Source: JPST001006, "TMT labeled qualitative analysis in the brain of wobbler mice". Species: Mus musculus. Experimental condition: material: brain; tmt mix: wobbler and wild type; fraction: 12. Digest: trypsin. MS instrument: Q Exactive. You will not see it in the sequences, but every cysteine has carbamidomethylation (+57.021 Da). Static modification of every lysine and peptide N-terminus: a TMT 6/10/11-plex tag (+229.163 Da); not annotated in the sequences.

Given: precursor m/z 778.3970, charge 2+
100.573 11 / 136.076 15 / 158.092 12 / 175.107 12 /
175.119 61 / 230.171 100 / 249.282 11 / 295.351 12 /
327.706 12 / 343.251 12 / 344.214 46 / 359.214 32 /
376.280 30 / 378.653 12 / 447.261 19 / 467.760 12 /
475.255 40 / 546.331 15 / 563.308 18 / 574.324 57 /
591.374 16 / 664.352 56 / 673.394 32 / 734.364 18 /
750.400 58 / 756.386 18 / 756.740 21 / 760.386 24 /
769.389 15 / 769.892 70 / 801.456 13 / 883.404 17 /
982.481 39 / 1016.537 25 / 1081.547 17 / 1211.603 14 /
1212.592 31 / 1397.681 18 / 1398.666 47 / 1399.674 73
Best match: NMVVQTNMYAR
Reliability: 0.99
Next best: none found
Modifications: only the fixed ones; Elemental formula: C63[13C]4H111N18[15N]O19S2; Theoretical neutral mass: 1554.7850 Da; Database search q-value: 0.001; Protein's organism: Mus musculus; Neutral mass: 1554.779 Da; Residues the ladder does not order: T6-N7, M8-A10
Matched peaks:
136.076 immonium Y
158.092 y1-NH3
175.119 y1
230.171 cleaved tag
344.214 b1
447.261 a2
475.255 b2
546.331 a3
574.324 b3
673.394 b4
769.389 precursor-H2O++
769.892 precursor-NH3++
801.456 b5
883.404 y7
982.481 y8
1016.537 b7
1081.547 y9
1212.592 y10